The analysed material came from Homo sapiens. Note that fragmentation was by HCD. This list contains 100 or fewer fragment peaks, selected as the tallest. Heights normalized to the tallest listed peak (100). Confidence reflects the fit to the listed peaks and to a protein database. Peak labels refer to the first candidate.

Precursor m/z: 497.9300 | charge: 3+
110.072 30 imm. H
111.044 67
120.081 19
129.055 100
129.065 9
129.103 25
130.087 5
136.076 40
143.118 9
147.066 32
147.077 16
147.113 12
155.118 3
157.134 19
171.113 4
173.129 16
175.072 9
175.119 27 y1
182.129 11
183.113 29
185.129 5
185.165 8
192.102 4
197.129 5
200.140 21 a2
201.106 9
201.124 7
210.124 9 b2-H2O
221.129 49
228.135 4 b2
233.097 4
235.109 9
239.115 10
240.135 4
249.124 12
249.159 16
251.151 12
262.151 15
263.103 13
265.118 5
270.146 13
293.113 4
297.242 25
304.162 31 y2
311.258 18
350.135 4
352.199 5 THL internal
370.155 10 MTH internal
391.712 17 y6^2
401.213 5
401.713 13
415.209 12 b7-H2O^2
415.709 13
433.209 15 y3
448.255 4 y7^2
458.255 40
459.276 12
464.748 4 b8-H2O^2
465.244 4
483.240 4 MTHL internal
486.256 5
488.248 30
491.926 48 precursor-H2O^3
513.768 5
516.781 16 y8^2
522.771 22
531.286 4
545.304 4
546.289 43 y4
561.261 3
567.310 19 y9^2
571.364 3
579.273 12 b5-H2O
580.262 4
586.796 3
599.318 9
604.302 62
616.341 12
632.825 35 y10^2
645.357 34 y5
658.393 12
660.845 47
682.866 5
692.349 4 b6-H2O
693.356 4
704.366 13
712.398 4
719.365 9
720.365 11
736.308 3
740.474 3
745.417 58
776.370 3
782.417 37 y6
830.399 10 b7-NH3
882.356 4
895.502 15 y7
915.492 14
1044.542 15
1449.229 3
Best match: QVMTHLHVIEER, almost certain
Molecular formula: C64H106N20O19S
Mass error: +1.2 ppm
Intensity explained: 29%
Cleavages seen: 10 of 11
Measured neutral mass: 1490.768 Da